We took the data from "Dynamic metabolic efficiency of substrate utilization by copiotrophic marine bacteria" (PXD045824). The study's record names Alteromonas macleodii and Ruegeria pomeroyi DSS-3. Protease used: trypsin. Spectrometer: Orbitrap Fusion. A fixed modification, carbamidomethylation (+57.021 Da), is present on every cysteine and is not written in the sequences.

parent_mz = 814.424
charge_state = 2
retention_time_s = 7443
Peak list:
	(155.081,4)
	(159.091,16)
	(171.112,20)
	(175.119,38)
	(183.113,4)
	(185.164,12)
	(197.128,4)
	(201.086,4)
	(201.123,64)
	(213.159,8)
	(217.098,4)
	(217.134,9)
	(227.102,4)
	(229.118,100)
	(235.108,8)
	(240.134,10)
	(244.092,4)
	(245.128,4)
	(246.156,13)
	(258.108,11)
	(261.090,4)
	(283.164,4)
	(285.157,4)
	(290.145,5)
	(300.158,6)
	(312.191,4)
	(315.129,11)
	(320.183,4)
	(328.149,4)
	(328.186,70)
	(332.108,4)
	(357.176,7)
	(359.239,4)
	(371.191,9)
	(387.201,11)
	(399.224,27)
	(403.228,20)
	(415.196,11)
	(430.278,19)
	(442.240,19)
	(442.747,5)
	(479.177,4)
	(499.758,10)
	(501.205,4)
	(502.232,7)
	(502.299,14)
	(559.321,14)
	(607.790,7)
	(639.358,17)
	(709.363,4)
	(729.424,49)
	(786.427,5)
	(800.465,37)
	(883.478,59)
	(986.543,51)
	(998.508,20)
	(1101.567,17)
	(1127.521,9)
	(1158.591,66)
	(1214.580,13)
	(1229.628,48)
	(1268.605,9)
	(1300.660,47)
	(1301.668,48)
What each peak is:
y1 +R 175.119
y2 +A 246.156
y3 +L 359.239
y4 +A 430.278
y5 +E 559.321
y7 +GI 729.424
y8 +A 800.465
y9 +W 986.543
y10 +D 1101.567
y11 +G 1158.591
y12 +A 1229.628
y13 +A 1300.660
b2 +DL 229.118
b3 +V 328.186
b4 +A 399.224
a2 201.123
int. VA 171.112
int. LV-CO 185.164
int. EA 201.086
int. LV 213.159
int. AGD 244.092
int. GIE 300.158
int. AAGD 315.129
int. AGIE 371.191
imm(W) 159.091
y13 M+1 1301.668
Best candidate: DLVAAGDWAGIEALAR (prob. 99%)
Chemical formula: C72H114N20O23 | Organism: Ruegeria pomeroyi | Residues whose order the peaks leave open: D1-L2, G10-I11